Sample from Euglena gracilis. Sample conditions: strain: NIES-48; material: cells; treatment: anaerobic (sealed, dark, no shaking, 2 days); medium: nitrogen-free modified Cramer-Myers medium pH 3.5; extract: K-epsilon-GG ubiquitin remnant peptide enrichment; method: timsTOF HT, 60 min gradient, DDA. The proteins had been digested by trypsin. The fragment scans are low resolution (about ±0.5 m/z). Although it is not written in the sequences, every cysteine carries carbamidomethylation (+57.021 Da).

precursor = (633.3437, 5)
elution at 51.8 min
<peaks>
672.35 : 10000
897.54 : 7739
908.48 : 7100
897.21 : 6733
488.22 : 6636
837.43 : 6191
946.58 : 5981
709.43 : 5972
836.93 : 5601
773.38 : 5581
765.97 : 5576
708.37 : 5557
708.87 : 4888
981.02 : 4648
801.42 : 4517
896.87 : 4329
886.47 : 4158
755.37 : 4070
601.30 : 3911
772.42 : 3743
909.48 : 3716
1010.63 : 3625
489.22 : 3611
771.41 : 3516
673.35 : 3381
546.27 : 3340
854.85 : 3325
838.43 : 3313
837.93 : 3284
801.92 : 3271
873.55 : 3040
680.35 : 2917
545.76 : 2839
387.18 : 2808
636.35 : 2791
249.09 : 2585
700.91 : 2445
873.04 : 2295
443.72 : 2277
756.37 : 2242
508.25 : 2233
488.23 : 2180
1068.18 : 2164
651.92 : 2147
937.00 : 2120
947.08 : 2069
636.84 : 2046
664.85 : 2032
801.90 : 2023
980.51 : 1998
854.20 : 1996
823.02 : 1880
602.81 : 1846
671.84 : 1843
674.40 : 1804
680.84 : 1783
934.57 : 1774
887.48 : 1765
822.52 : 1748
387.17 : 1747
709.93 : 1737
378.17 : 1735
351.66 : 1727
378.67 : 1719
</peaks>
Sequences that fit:
* LNHHLSALFGLSSLAWSGHLIHVAIPESR	99%
Bond coverage: 15 of 28; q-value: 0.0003; Precursor neutral mass: 3161.682 Da; Order not fixed by the main ion series: L1-S6, F9-G10, S13-L14, W16-S17, H19-I21, P26-R29
Explained peaks:
ion	m/z
b6++	351.66
b7++	387.18
b8++	443.72
y4+	488.22
b10++	545.76
y5+	601.30
b11++	602.81
y11++	636.35
y12++	664.85
y6+	672.35
y6+ isotope	673.35
b7-H2O+	755.37
y7+	771.41
b7+	773.38
y14++	801.42
y15++	837.43
b8+	886.47
b8+ isotope	887.48
y8+	908.48
y8+ isotope	909.48
y17++	937.00
b18++	946.58
y18++	981.02